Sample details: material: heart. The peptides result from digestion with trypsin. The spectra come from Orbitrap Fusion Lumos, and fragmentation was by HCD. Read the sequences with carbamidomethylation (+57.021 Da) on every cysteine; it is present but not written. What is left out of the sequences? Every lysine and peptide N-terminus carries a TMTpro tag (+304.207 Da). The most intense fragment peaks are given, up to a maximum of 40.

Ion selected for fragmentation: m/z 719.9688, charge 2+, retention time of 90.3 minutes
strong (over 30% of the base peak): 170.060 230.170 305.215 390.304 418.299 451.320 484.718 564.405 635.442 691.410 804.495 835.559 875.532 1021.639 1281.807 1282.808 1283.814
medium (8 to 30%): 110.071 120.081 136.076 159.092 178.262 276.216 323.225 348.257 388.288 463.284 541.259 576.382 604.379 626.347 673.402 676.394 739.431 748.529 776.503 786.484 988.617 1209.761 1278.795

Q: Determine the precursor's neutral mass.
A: It is 1437.923 Da, since (m/z − 1.00728) × 2 gives that value.

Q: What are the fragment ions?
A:
| m/z | ion |
|---|---|
| 451.320 | y1 |
| 564.405 | y2 |
| 635.442 | y3 |
| 748.529 | y4 |
| 835.559 | y5 |
| 1021.639 | y6 |
| 418.299 | b1 |
| 604.379 | b2 |
| 691.410 | b3 |
| 804.495 | b4 |
| 875.532 | b5 |
| 988.617 | b6 |
| 673.402 | b3-H2O |
| 786.484 | b4-H2O |
| 390.304 | a1 |
| 576.382 | a2 |
| 776.503 | a4 |
| 159.092 | imm. W |
| 305.215 | intact tag |

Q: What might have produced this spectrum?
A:
#1 LWSLALK	99%

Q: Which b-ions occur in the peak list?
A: b1, b2, b3, b4, b5 and b6.

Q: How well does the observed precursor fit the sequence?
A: The mass error is +1.8 ppm, as the calculated m/z is 719.9675.